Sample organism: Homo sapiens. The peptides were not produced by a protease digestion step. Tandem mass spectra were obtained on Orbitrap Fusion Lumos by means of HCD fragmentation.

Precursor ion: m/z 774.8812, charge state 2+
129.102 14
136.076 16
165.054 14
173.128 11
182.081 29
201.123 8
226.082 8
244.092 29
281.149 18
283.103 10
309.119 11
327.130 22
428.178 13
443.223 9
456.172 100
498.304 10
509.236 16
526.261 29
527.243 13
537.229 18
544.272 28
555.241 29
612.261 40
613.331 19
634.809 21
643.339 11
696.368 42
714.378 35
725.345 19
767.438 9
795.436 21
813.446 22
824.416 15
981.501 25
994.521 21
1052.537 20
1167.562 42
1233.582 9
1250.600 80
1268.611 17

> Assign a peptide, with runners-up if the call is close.
[Gln->pyro-Glu]-QTNEVGLKQADTVY [confident, 99%]

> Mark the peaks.
imm. Y 136.076, int TV-28 173.128, y_1 182.081, int TV 201.123, int NE-18 226.082, int NE 244.092, y_2 281.149, b_3-18 309.119, b_3 327.130, a_4 428.178, int KQAD 443.223, b_4 456.172, a_5 527.243, b_5-18 537.229, b_5 555.241, b_6 612.261, b_12^2+ 634.809, b_7 725.345, y_7 824.416, b_9 981.501, y_9 994.521, b_10 1052.537, b_11 1167.562, b_12-18 1250.600, b_12 1268.611

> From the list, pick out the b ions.
b3, b4, b5, b6, b7, b9, b10, b11 and b12.

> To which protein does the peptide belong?
Carbamoyl-phosphate synthase [ammonia], mitochondrial (CPS1, P31327), residues 470 to 483.